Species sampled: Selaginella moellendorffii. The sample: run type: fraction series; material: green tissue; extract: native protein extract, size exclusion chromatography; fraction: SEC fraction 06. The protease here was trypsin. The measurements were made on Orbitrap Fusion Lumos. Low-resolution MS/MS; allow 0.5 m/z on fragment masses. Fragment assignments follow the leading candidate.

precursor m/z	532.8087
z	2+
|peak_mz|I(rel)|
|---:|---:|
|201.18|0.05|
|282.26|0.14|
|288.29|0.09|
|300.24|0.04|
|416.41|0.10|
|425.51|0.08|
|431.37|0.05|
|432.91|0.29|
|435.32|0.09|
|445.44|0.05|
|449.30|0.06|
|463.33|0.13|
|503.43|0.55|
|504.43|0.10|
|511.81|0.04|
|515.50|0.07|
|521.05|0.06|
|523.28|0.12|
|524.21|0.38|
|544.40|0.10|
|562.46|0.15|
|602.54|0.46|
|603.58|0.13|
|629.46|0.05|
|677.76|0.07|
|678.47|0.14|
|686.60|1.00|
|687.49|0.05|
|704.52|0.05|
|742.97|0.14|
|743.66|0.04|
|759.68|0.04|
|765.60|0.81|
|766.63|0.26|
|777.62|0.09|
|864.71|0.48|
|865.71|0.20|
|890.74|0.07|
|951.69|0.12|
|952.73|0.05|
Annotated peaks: {"b2": 201.18, "b3-H2O": 282.26, "y2": 288.29, "b3": 300.24, "y3": 416.41, "y7 2+": 432.91, "b4-H2O": 445.44, "b4": 463.33, "y4": 503.43, "y4 isotope": 504.43, "p-H2O 2+": 524.21, "b5-H2O": 544.40, "b5": 562.46, "y5": 602.54, "y5 isotope": 603.58, "b7-H2O": 759.68, "y6": 765.60, "y6 isotope": 766.63, "b7": 777.62, "y7": 864.71, "y7 isotope": 865.71, "b8": 890.74, "y8": 951.69, "y8 isotope": 952.73}
Ranking: {"ISVYVSQLR": 0.99}
Mods: none; Share of listed intensity explained: 70%; Measured neutral mass: 1063.603 Da